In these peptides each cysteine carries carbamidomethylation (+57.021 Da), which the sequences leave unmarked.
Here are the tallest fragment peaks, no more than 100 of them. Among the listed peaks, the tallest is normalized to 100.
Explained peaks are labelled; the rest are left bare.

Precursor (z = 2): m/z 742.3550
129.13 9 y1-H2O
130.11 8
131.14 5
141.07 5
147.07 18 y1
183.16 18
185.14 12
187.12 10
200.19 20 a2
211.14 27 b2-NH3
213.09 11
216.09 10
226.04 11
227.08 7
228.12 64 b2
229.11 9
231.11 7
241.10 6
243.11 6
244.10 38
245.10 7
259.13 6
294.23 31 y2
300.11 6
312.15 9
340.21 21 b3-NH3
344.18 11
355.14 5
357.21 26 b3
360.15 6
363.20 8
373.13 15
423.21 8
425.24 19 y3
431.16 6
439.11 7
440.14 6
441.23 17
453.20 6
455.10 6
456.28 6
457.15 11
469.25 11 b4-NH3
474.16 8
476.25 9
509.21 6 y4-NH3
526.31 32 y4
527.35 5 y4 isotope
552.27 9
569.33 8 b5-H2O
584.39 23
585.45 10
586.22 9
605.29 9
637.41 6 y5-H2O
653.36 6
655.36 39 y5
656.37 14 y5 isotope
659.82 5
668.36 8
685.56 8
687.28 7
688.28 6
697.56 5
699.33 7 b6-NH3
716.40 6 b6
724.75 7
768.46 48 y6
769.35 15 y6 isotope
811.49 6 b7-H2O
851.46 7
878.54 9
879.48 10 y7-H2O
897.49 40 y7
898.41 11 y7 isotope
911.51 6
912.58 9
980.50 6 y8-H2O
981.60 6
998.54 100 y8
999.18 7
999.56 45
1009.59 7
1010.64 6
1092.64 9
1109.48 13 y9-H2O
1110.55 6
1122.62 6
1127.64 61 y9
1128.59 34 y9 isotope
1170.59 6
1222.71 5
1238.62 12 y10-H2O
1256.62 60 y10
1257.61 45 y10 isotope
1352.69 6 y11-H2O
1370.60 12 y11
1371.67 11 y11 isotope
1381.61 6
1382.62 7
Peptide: LNEETEIETMFK, confident
Modifications: none
Matched intensity: 59%
From protein: GMP synthase [glutamine-hydrolyzing] (guaA, A9A5Z1)
Taxon: Nitrosopumilus maritimus
Observed mass: 1482.695 Da
Order taken from the database: none

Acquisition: Derived from Nitrosopumilus maritimus SCM1. Sample details: strain: SCM1; material: whole cells; medium: trace metal clean medium with 1 mM ammonia. Proteins were proteolysed with trypsin. Instrument used: Orbitrap Fusion. Fragment masses are of low resolution, good to about 0.5 m/z.